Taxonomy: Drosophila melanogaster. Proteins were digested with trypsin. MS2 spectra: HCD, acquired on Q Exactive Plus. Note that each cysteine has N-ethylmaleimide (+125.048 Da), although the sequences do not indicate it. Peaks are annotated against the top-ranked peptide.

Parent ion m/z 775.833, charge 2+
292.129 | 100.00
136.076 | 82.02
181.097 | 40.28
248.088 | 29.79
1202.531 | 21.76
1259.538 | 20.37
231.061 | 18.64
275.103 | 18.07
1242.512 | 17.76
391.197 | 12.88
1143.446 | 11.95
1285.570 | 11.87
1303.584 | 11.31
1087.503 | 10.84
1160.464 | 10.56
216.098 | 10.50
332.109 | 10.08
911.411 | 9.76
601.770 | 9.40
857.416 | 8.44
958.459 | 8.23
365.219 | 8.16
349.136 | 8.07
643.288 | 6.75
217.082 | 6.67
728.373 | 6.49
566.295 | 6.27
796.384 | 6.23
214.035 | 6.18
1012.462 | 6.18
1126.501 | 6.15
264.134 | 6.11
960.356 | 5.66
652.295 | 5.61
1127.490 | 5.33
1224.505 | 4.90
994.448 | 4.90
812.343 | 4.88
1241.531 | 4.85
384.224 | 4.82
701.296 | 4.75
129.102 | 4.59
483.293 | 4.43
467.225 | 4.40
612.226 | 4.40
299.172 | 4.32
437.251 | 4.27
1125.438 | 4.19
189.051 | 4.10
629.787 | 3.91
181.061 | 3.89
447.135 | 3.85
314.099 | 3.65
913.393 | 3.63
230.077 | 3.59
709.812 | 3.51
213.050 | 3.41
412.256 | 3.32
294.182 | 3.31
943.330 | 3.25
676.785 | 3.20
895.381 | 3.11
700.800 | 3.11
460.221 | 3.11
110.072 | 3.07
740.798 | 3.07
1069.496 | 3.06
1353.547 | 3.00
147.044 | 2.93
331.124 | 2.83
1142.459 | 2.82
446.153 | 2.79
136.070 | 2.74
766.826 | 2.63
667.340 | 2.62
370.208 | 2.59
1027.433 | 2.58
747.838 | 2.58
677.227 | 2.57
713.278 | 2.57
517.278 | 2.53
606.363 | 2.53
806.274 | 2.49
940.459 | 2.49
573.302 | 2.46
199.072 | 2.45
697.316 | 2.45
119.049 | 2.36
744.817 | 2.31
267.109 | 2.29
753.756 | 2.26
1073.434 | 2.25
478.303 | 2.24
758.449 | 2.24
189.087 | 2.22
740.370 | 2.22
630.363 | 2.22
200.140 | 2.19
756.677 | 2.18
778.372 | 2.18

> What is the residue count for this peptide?
A total of 13 residues.

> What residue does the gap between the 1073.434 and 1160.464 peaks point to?
With a residue mass of 87.032, serine (S) matches the gap of 87.030.

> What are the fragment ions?
| m/z | ion |
|---|---|
| 292.129 | b2 |
| 136.076 | Imm-Y |
| 248.088 | y2 |
| 1202.531 | b10 |
| 1259.538 | y11 |
| 231.061 | y2-NH3 |
| 275.103 | b2-NH3 |
| 1242.512 | y11-NH3 |
| 391.197 | b3 |
| 1143.446 | y10-NH3 |
| 1285.570 | b11-H2O |
| 1303.584 | b11 |
| 1087.503 | b9 |
| 1160.464 | y10 |
| 216.098 | int TN |
| 332.109 | y3-NH3 |
| 601.770 | b10++ |
| 857.416 | b7 |
| 958.459 | b8 |
| 349.136 | y3 |
| 643.288 | b11-H2O++ |
| 217.082 | int DT |
| 728.373 | b6 |
| 264.134 | a2 |
| 960.356 | y8 |
| 652.295 | b11++ |
| 1241.531 | y11-H2O |
| 701.296 | b12-NH3++ isotope |
| 467.225 | int SIHE |
| 437.251 | int VSIH |
| 447.135 | y4-NH3 |
| 230.077 | y2-H2O |
| 943.330 | y8-NH3 |
| 700.800 | b12-NH3++ |
| 460.221 | b4-H2O |
| 110.072 | Imm-H |
| 1069.496 | b9-H2O |
| 331.124 | y3-H2O |
| 1142.459 | y10-H2O |
| 446.153 | y4-H2O |
| 766.826 | prec-H2O++ |
| 677.227 | y6-NH3 |
| 806.274 | y7-NH3 |
| 940.459 | b8-H2O |
| 573.302 | b5-H2O |
| 199.072 | int DT-H2O |
| 267.109 | int HE |
| 1073.434 | y9 |
| 189.087 | int DT-CO |

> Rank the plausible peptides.
YQVSIHETEDTND
ID confidence: 99%

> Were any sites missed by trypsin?
No missed sites.

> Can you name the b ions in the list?
b2, b3, b6, b7, b8, b9, b10 and b11.